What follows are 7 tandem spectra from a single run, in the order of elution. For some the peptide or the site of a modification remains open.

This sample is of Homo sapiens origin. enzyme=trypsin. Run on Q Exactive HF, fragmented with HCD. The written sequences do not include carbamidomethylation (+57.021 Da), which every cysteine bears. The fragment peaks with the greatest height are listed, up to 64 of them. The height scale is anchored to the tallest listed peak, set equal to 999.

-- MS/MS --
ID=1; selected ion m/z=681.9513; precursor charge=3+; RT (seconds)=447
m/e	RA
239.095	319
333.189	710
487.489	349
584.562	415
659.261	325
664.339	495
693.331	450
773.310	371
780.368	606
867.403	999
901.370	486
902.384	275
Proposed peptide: ERDEENQEM[Oxidation]SSCK[Lactyl]SAR
Reliability: low, 40%
Runners-up: nothing close
Neutral mass: 2042.832 Da
Annotation: [(333.19, "y3"), (659.26, "b5"), (693.33, "y5"), (773.31, "b6"), (780.37, "y6"), (867.40, "y7"), (901.37, "b7")]

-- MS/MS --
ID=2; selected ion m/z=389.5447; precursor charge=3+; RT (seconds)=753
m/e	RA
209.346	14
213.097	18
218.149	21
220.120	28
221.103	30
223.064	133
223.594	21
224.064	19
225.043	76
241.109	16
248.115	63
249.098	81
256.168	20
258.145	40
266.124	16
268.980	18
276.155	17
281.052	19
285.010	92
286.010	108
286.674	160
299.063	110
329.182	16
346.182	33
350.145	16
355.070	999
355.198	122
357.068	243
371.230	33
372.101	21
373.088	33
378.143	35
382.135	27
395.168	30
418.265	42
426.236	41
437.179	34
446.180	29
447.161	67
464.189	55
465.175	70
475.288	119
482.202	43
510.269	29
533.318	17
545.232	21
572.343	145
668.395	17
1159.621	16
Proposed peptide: QHESIPGK[Lactyl]AK
Reliability: medium, 75%
Runners-up: nothing close
Neutral mass: 1165.612 Da
Annotation: [(218.15, "y2"), (248.12, "b2-H2O"), (249.10, "b2-NH3"), (266.12, "b2"), (286.67, "y5++"), (329.18, "int GK[Lactyl]A"), (355.20, "int PGK[Lactyl]"), (378.14, "b3-NH3"), (395.17, "b3"), (418.27, "y3"), (426.24, "int PGK[Lactyl]A"), (464.19, "b4-H2O"), (465.18, "b4-NH3"), (475.29, "y4"), (482.20, "b4"), (572.34, "y5"), (668.40, "y6-NH3")]

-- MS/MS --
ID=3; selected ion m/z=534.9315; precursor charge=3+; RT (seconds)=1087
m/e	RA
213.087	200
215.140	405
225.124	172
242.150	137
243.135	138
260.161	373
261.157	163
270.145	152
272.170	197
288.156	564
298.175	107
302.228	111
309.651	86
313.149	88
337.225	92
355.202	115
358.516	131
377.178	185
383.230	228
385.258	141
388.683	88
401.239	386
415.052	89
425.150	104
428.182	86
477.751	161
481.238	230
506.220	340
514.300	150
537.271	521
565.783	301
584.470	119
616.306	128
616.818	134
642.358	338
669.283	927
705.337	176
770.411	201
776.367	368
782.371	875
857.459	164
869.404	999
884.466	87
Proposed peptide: ELETGPK[Lactyl]ASHGYGGK
Reliability: medium, 75%
Runners-up: nothing close
Neutral mass: 1601.773 Da
Annotation: [(215.14, "a2"), (225.12, "b2-H2O"), (243.14, "b2"), (261.16, "y3"), (309.65, "y6++"), (388.68, "y8++"), (481.24, "y5"), (537.27, "y10++"), (565.78, "y11++"), (616.31, "y12++"), (705.34, "y7"), (776.37, "y8")]

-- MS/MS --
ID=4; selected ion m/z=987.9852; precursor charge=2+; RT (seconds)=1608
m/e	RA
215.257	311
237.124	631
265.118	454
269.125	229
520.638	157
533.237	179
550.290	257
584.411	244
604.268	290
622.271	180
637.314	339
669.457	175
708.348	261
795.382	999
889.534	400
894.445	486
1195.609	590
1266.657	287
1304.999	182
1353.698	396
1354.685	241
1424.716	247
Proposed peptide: TYAGGTASATK[Lactyl]VSASSGATSK
Reliability: medium, 75%
Runners-up: nothing close
Neutral mass: 1973.956 Da
Annotation: [(237.12, "a2"), (265.12, "b2"), (533.24, "b6-H2O"), (550.29, "y6"), (604.27, "b7-H2O"), (622.27, "b7"), (637.31, "y7"), (708.35, "y8"), (795.38, "y9"), (894.45, "y10"), (1195.61, "y12"), (1266.66, "y13"), (1353.70, "y14"), (1424.72, "y15")]

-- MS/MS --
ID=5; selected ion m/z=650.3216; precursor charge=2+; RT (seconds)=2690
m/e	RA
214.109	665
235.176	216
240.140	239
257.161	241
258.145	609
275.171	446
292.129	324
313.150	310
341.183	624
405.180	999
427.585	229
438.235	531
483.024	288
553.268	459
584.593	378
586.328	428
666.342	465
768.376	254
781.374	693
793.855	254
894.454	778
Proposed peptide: M[Oxidation]GK[Lactyl]IDIDYQK isolated at M+1
Reliability: fairly high, 90%
Runners-up: nothing close
Molecular formula: C56H91N13O20S | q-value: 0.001 | Species: Homo sapiens | Neutral mass: 1298.629 Da (M+1 peak)
Annotation: [(257.16, "y2-H2O"), (258.15, "y2-NH3"), (275.17, "y2"), (292.13, "int YQ"), (341.18, "b3-CH4SO"), (405.18, "b3"), (438.24, "y3"), (666.34, "y5"), (781.37, "y6"), (894.45, "y7")]

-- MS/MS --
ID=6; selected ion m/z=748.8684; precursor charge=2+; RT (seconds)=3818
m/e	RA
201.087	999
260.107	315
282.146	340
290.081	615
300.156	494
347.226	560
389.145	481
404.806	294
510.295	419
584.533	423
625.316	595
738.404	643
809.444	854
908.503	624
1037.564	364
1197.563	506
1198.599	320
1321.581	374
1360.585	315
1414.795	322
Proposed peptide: EAVCEVALDYK[Lactyl]K
Reliability: low, 55%
Runners-up: EAVCEVALDYKK[Lactyl] - very low, 15%
Neutral mass: 1495.722 Da
Annotation (first sequence): [(201.09, "b2"), (260.11, "int VC"), (282.15, "b3-H2O"), (290.08, "int CE"), (300.16, "b3"), (347.23, "y2"), (510.30, "y3"), (625.32, "y4"), (738.40, "y5"), (809.44, "y6"), (908.50, "y7"), (1037.56, "y8"), (1197.56, "y9")]

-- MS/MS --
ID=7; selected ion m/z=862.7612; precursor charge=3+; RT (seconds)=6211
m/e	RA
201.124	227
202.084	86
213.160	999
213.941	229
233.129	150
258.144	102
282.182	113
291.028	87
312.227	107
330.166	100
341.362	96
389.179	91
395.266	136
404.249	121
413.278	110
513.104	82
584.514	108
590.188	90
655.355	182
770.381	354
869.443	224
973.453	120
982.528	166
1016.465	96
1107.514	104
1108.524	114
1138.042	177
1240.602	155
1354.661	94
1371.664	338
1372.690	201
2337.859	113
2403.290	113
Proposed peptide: VLVTVEEDDTIMEELVDNHGK[Lactyl]K isolated at M+1
Reliability: low, 40%
Runners-up: nothing close
Neutral mass: 2585.262 Da (M+1 peak)
Annotation: [(201.12, "int VT"), (213.16, "b2"), (258.14, "int GK[Lactyl]"), (312.23, "b3"), (330.17, "int TVE"), (395.27, "b4-H2O"), (404.25, "y3"), (413.28, "b4"), (655.36, "y5"), (770.38, "y6"), (869.44, "y7"), (982.53, "y8"), (1240.60, "y10"), (1371.66, "y11")]